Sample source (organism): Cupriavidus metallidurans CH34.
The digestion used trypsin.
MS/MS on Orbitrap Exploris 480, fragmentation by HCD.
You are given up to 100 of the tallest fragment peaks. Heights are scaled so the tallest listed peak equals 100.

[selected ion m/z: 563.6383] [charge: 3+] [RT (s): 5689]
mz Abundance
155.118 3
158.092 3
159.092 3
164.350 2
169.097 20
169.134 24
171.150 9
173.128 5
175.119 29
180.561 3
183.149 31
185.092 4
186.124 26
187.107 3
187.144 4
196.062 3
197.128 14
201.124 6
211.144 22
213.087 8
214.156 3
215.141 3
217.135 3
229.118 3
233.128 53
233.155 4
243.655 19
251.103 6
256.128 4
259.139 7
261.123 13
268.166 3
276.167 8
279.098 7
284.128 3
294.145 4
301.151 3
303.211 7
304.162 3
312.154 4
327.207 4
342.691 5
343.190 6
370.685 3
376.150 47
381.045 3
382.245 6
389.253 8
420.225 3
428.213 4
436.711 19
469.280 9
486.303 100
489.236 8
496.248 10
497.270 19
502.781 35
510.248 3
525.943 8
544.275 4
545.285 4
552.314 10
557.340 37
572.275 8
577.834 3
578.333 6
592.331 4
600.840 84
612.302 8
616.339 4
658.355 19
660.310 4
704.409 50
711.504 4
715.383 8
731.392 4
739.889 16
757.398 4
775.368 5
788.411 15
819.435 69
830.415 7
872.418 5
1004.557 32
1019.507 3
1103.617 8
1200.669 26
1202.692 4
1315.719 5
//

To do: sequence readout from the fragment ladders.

A precursor at m/z 563.6383 with charge 3+ means a neutral mass of 1687.893 Da.

y series | from C-terminus | start H2O + H+ (19.018):
y1 175.119: +156.101 = R
y2 276.167: +101.048 = T
y3 389.253: +113.086 = L/I
y4 486.303: +97.050 = P
y5 557.340: +71.037 = A
y6 704.409: +147.069 = F
y7 819.435: +115.026 = D
y8 1004.557: +185.122 = K(+57.02)
y9 1103.617: +99.060 = V
y10 1200.669: +97.052 = P
Remainder from the last y ion to MH+: 488.23 = a gap that this step does not resolve

b ladder as read from the N-terminus, with a proton (1.007) as the base:
b2 211.144: +210.137 = maybe L/I + P; order not shown
b4 489.236: +278.092 = maybe D + Y, or F + M, or M + M(+15.99); order not shown

Putting the steps together: [210.137][278.092]PVK[+57.0215]DFAPLTR. This is not a full sequence. I and L are not distinguished.

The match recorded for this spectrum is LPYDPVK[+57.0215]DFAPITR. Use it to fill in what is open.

210.137 Da is LP, whose residues add up to 210.137.
278.092 Da is YD, whose residues add up to 278.090.
Calculated mass 1687.893 Da; observed 1687.893 Da.

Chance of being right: 90%
Ions assigned:
| m/z | ion |
|---|---|
| 158.092 | y1-NH3 |
| 169.097 | int. AP |
| 169.134 | int. PV-CO |
| 175.119 | y1 |
| 183.149 | a2 |
| 185.092 | int. DP-CO |
| 186.124 | y3-H2O 2+ |
| 187.144 | int. IT-CO |
| 197.128 | int. PV |
| 211.144 | b2 |
| 213.087 | int. DP |
| 215.141 | int. IT |
| 233.128 | int. PY-CO |
| 243.655 | y4 2+ |
| 251.103 | int. YD-CO |
| 259.139 | y2-NH3 |
| 261.123 | int. PY |
| 276.167 | y2 |
| 279.098 | int. YD |
| 301.151 | int. K[+57.0215]D |
| 312.154 | int. DPV |
| 376.150 | int. PYD |
| 382.245 | int. PVK[+57.0215] |
| 389.253 | y3 |
| 469.280 | y4-NH3 |
| 486.303 | y4 |
| 489.236 | b4 |
| 497.270 | int. DPVK[+57.0215] |
| 502.781 | y8 2+ |
| 525.943 | y13 3+ |
| 552.314 | y9 2+ |
| 557.340 | y5 |
| 572.275 | int. PYDPV |
| 592.331 | y10-NH3 2+ |
| 600.840 | y10 2+ |
| 658.355 | y11 2+ |
| 704.409 | y6 |
| 715.383 | int. PVK[+57.0215]DFA |
| 739.889 | y12 2+ |
| 788.411 | y13 2+ |
| 819.435 | y7 |
| 1004.557 | y8 |
| 1103.617 | y9 |
| 1200.669 | y10 |